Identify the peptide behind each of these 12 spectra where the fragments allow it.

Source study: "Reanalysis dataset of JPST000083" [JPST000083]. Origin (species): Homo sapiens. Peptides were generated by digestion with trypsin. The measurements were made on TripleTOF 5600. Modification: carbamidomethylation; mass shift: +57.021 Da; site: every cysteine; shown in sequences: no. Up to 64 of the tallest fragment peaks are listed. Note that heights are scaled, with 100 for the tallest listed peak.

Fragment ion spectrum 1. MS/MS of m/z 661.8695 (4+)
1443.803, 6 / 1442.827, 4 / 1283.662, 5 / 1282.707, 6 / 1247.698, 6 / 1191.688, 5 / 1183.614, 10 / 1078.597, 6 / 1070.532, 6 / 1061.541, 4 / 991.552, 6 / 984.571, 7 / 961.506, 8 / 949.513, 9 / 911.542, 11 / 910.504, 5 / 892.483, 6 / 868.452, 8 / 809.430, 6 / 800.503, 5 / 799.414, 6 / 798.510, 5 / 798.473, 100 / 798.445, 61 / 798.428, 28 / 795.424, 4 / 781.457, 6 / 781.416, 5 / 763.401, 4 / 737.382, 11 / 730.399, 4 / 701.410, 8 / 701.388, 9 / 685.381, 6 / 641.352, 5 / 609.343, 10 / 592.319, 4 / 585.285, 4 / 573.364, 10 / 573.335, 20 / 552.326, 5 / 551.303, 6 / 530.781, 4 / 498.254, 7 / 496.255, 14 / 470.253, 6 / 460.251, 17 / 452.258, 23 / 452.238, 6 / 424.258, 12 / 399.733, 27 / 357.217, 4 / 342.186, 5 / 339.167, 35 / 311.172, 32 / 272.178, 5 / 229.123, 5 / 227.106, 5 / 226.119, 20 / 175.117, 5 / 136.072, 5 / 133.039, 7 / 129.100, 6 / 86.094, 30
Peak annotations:
175.117	y1+
460.251	y4+
573.335	y5+
701.388	y6+
798.445	y7+
399.733	y7++
911.542	y8+
339.167	b4+
452.258	b5+
781.416	y7-NH3+
311.172	a4+
424.258	a5+
86.094	immonium L/I
Top candidate: [-17.0265]-QGGLLVNFHPSILTCLLPQLTSPR (0.90)
Modified residues: cyclisation to pyroglutamate on the N-terminus; Explained intensity: 39%; Residues the ladder does not order: Q1-L4, V6-L16, T21-P23

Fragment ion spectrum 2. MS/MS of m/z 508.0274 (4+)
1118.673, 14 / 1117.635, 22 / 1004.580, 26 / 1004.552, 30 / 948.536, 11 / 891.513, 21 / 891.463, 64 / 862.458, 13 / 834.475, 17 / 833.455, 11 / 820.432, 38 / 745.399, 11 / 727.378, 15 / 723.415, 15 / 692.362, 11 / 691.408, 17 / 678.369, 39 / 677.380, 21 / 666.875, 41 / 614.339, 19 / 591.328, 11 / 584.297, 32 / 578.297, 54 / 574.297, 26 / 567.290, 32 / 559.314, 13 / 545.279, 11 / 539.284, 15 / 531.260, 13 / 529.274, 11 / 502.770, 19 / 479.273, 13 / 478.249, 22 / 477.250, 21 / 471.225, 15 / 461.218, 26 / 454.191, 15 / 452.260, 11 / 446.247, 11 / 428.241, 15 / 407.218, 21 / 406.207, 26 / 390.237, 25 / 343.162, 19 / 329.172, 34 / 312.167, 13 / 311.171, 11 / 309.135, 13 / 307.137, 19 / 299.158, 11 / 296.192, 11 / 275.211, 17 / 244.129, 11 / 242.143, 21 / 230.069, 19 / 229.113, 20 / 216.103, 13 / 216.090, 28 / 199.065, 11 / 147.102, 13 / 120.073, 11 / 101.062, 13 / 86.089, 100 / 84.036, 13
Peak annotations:
275.211	y2+
390.237	y3+
578.297	y5+
820.432	y7+
891.463	y8+
1004.552	y9+
502.770	y9++
1117.635	y10+
559.314	y10++
666.875	y12++
723.415	y13++
471.225	b5+
584.297	b6+
614.339	y11-H2O++
454.191	b5-NH3+
567.290	b6-NH3+
343.162	internal LDN
Top candidate: GALDNLLSQLIAELGMDKK (0.99)
Modified residues: none; Explained intensity: 35%; Residues the ladder does not order: G1-N5, S8-Q9, E13-L14, G15-M16

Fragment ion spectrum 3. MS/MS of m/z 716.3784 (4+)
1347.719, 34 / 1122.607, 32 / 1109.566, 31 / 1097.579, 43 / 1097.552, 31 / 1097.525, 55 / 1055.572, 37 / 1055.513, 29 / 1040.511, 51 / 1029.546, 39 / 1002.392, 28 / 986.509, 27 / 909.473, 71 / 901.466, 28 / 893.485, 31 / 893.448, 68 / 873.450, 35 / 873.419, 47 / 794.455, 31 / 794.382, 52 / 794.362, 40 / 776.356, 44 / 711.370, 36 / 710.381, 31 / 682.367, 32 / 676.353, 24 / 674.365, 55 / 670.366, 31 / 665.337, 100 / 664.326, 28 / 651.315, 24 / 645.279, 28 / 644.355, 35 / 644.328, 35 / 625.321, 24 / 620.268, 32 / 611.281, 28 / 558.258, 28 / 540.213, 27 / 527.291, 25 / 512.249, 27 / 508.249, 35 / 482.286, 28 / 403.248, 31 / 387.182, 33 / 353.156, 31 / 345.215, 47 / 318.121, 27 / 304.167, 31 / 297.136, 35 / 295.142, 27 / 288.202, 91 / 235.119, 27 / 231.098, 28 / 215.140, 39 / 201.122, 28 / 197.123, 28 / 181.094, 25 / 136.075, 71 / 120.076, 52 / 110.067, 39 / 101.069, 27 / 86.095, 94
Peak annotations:
345.215	y3+
794.455	y7+
909.473	y8+
1122.607	y10+
1347.719	y12+
674.365	y12++
353.156	b3+
873.419	b7+
986.509	b8+
665.337	y12-H2O++
1055.513	b9-H2O+
86.095	immonium L/I
136.075	immonium Y
Top candidate: NTHPFLYLSLEISPQNVDVNVHPTK (0.90)
Modified residues: none; Explained intensity: 28%; Residues the ladder does not order: N1-H3, P4-Y7, S9-S13, P14-Q15, N16-V17, V19-H22, P23-K25

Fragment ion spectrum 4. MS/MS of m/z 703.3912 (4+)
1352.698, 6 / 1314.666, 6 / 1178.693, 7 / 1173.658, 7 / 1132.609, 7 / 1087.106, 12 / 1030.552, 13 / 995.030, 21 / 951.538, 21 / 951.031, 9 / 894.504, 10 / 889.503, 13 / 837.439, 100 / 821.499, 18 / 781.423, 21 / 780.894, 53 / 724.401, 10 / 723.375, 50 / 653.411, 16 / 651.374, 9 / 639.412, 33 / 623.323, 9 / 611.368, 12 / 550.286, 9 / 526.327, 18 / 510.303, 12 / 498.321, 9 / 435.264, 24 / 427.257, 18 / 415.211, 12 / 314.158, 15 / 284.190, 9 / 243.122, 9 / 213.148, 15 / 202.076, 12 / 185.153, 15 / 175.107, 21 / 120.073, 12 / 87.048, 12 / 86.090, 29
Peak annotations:
435.264	y3+
1132.609	y9+
723.375	y12++
780.894	y13++
837.439	y14++
526.327	b5+
639.412	b6+
427.257	internal ALEL
Top candidate: LVALELLASNIIDAQNSRPIEDLFR (0.90)
Modified residues: none; Explained intensity: 43%; Residues the ladder does not order: L1-E5, L7-I11, A14-N16, S17-D22, L23-R25

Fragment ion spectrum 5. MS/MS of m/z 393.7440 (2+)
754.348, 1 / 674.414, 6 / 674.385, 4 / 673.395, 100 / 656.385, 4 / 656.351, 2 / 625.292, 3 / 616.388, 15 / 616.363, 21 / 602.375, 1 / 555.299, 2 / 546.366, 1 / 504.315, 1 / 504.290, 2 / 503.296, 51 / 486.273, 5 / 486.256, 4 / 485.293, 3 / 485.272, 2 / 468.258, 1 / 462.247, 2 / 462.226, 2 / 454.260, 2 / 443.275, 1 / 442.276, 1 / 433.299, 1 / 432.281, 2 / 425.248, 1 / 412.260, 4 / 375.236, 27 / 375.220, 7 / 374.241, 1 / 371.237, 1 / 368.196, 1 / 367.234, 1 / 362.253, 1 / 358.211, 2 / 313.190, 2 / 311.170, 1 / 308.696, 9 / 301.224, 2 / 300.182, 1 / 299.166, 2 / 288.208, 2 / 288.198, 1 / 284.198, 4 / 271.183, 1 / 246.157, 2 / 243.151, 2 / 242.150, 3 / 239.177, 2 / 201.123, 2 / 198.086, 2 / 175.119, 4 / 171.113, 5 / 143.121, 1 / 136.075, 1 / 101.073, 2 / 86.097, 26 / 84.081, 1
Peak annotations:
175.119	y1+
288.198	y2+
375.236	y3+
503.296	y4+
616.388	y5+
308.696	y5++
673.395	y6+
171.113	b2+
284.198	b3+
412.260	b4+
358.211	y3-NH3+
485.293	y4-H2O+
486.273	y4-NH3+
300.182	y5-NH3++
656.385	y6-NH3+
201.123	internal SL
242.150	internal LQ
86.097	immonium L/I
101.073	immonium Q
Top candidate: LGLQSLR (0.99)
Modified residues: none; Explained intensity: 73%; Residues the ladder does not order: none

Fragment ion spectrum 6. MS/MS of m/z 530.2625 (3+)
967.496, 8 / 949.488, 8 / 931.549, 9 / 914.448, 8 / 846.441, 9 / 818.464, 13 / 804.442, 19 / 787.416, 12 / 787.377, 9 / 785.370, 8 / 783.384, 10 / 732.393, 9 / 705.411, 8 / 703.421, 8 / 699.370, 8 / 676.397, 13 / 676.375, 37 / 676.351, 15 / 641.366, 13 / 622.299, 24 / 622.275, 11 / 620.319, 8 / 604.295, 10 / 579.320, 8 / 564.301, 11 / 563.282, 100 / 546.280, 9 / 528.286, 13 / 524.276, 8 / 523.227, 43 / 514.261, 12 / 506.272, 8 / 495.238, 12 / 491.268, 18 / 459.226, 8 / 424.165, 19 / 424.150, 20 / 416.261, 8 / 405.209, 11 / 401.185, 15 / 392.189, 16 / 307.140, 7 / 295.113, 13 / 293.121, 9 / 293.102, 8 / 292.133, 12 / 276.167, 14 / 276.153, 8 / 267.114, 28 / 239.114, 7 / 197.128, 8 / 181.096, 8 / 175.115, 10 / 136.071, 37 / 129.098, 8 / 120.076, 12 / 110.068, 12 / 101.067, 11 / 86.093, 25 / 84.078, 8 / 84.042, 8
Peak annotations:
276.167	y2+
405.209	y3+
563.282	y5+
676.351	y6+
804.442	y7+
967.496	y8+
295.113	b2+
424.150	b3+
523.227	b4+
622.299	b5+
785.370	b6+
949.488	y8-H2O+
604.295	b5-H2O+
267.114	a2+
Top candidate: MYEVVYQIGTETR (0.99)
Modified residues: none; Explained intensity: 37%; Residues the ladder does not order: M1-Y2, G9-T10, T12-R13

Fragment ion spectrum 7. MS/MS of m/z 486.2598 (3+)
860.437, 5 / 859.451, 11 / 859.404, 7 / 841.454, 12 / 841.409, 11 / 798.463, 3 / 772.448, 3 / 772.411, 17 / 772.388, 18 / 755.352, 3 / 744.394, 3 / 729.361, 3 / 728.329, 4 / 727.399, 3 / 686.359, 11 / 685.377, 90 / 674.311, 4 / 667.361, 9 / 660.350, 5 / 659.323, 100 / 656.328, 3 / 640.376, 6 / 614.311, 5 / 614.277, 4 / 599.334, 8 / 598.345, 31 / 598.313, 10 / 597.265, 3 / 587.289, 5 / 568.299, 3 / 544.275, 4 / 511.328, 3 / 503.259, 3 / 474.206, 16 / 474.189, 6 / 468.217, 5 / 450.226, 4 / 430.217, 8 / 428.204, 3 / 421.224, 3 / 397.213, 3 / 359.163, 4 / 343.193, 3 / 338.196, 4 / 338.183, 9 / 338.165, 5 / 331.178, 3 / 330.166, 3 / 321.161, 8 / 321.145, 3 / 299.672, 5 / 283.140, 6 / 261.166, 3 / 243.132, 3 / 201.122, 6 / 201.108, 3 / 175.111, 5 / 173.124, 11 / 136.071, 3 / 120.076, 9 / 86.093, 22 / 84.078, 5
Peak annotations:
243.132	y3++
598.345	y4+
299.672	y4++
685.377	y5+
343.193	y5++
772.411	b8+
859.451	b9+
430.217	b9++
568.299	b11++
468.217	y3-NH3+
667.361	y5-H2O+
397.213	b5-H2O+
841.409	b9-H2O+
421.224	b9-H2O++
Top candidate: TGAKGPIM[+15.9949]SIYFR (0.60); alternatively TGAKGPM[+15.9949]ISIYFR (0.05)
The peaks leave doubt about the order of one residue pair.

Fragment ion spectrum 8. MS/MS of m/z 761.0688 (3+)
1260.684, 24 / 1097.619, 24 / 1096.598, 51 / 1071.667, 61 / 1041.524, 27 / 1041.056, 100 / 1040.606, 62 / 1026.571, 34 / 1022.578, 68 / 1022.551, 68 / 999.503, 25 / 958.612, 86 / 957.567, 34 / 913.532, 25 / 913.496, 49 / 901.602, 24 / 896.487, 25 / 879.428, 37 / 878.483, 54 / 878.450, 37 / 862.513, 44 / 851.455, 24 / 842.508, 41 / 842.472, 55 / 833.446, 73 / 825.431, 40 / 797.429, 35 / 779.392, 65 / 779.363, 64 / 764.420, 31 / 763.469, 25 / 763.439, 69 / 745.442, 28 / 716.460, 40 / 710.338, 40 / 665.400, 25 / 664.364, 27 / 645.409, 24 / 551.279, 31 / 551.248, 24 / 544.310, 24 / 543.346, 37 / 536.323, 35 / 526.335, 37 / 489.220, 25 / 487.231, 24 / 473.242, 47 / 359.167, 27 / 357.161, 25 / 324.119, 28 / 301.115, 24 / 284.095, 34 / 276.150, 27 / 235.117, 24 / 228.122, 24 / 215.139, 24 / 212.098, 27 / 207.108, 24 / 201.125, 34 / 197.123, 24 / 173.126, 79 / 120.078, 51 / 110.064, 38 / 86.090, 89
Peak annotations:
664.364	y5+
763.439	y6+
862.513	y7+
1022.551	y8+
1041.056	y17++
201.125	b2+
1096.598	b10+
710.338	b12++
745.442	y6-H2O+
173.126	a2+
Top candidate: SLSVYHPQLAYCVVQFLEK (0.90)
Modified residues: only the fixed ones; Explained intensity: 21%; Residues the ladder does not order: S1-L2, S3-A10, Q15-K19

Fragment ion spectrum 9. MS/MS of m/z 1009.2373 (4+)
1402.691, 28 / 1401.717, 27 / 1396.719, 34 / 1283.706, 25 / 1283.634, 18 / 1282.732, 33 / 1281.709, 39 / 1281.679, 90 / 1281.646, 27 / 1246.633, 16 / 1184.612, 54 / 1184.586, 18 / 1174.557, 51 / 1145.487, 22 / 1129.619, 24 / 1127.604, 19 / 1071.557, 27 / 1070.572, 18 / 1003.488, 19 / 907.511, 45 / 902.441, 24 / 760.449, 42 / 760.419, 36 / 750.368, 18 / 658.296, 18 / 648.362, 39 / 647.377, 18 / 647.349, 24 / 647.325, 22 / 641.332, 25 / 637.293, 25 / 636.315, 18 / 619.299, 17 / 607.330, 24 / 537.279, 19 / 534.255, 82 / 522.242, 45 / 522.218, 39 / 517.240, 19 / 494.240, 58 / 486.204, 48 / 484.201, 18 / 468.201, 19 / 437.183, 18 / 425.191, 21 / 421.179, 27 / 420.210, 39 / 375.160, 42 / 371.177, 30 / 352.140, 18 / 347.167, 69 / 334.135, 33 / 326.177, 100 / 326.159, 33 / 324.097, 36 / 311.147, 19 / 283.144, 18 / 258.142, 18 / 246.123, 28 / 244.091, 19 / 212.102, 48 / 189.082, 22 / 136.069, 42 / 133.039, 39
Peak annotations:
420.210	y4+
534.255	y5+
647.325	y6+
760.419	y7+
1070.572	y9+
1184.586	y11+
1281.646	y12+
641.332	y12++
258.142	y2-H2O+
334.135	b3-H2O+
Top candidate: STYCLLNGLTDRDLCELNECPLDPGGYFIINGSEK (0.60)

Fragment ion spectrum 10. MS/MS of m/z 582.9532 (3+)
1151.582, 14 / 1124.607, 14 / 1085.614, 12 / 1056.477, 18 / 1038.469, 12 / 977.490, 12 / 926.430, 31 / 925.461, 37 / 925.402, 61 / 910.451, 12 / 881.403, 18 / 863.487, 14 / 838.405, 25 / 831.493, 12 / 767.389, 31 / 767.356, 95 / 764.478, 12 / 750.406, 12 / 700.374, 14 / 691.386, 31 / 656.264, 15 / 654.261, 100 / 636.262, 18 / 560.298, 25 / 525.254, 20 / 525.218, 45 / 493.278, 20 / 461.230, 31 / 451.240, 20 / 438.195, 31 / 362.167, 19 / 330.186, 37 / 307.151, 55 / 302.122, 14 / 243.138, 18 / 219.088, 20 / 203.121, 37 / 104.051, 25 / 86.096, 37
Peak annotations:
525.218	y4+
654.261	y5+
330.186	b3+
691.386	b6+
203.121	a2+
86.096	immonium L/I
Top candidate: MVVTFLMSALESMCK (0.90)
Modified residues: only the fixed ones; Explained intensity: 27%; Residues the ladder does not order: M1-V3, T4-L6, M7-L10, S12-K15

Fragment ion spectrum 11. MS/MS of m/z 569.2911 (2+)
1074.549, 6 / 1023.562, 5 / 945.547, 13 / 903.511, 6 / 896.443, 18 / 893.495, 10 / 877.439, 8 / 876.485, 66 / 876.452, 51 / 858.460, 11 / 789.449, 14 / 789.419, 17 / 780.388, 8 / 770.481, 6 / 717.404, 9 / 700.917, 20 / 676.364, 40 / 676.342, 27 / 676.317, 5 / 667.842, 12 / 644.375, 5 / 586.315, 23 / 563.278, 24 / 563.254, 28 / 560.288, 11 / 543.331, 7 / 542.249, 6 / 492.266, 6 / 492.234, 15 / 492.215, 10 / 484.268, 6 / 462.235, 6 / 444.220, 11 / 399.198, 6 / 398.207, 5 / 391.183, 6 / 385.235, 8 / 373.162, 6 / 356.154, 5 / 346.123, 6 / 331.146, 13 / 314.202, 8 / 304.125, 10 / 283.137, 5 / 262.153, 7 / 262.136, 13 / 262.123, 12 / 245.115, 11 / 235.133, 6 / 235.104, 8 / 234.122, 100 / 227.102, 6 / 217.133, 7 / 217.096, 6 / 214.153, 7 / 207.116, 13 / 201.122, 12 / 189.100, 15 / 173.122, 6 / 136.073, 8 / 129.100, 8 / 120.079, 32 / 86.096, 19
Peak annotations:
262.153	y2+
462.235	b4+
563.278	b5+
676.364	b6+
876.452	b8+
444.220	b4-H2O+
560.288	prec-H2O++
86.096	immonium L/I
120.079	immonium F
Top candidate: ADFKTLAESR (0.85)
Modified residues: none; Explained intensity: 23%; Residues the ladder does not order: A1-K4, A7-E8, S9-R10

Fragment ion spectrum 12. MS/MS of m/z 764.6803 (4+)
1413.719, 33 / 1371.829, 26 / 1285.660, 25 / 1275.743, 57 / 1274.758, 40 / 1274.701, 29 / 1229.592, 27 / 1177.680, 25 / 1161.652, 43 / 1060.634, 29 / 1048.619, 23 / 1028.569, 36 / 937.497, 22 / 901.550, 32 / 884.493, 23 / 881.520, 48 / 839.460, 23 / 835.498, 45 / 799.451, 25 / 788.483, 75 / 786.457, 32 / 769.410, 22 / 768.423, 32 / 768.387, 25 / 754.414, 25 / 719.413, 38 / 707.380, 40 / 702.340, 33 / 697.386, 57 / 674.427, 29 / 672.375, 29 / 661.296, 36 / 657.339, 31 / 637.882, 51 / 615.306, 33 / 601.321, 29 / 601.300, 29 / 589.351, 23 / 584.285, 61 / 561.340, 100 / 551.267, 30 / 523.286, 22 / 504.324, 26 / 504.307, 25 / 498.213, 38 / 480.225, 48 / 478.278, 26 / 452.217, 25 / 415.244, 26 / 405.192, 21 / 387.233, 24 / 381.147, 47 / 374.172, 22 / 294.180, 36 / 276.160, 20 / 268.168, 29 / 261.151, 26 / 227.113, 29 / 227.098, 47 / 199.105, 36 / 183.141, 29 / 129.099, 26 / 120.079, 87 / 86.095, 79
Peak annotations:
294.180	y2+
504.324	y4+
561.340	y5+
674.427	y6+
901.550	y8+
1048.619	y9+
1177.680	y10+
1274.701	y11+
768.387	b7+
1028.569	b9+
1285.660	b11+
1413.719	b12+
268.168	internal IGP
374.172	internal PEF
584.285	internal PSRQD
601.300	internal PEFLN
86.095	immonium L/I
120.079	immonium F
Top candidate: LAPSRQDIFQEQLAAIPEFLNIGPLFK (0.90)
Modified residues: none; Explained intensity: 32%; Residues the ladder does not order: L1-D7, I8-F9, Q10-E11, L13-I16, L20-N21, P24-L25, F26-K27